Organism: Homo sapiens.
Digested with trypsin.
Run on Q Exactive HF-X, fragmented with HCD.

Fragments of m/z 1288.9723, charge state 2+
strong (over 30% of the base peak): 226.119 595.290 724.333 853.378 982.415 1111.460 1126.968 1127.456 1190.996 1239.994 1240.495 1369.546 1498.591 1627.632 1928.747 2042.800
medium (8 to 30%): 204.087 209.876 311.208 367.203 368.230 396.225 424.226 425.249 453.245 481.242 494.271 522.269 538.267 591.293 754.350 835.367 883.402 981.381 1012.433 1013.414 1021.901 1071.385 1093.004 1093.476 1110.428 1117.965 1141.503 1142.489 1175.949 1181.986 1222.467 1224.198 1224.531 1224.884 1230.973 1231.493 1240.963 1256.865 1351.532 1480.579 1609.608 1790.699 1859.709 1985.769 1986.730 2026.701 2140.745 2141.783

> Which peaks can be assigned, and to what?
367.20 -> y3+ +GER(+6), 424.23 -> y4+ +G, 481.24 -> y5+ +G, 538.27 -> y6+ +G, 595.29 -> y7+ +G, 724.33 -> y8+ +E, 853.38 -> y9+ +E, 982.42 -> y10+ +E, 1111.46 -> y11+ +E, 1240.50 -> y12+ +E, 1369.55 -> y13+ +E, 1498.59 -> y14+ +E, 1627.63 -> y15+ +E, 1790.70 -> y16+ +Y, 226.12 -> b3+ +AGP, 396.23 -> b5+ +LG, 453.25 -> b6+ +G, 835.37 -> y9-H2O+, 1351.53 -> y13-H2O+, 1480.58 -> y14-H2O+, 1609.61 -> y15-H2O+, 1859.71 -> y17-H3PO4+, 2026.70 -> y18-H3PO4+, 2140.75 -> y20-H3PO4+, 1175.95 -> y22-H3PO4++, 522.27 -> b7-H3PO4+, 981.38 -> b10-H3PO4+, 368.23 -> a5+, 425.25 -> a6+

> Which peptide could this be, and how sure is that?
AGPLGGS(ph)S(ph)YEEEEEEEEGGGGGER(+6)
Est. probability: 98%

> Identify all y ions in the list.
y3, y4, y5, y6, y7, y8, y9, y10, y11, y12, y13, y14, y15 and y16.

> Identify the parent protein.
Nectin-1 (NECTIN1, Q15223), residues 428 to 451.

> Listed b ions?
b3, b5 and b6.

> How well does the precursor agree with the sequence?
The calculated value is m/z 1288.9677, and the resulting error is +3.6 ppm.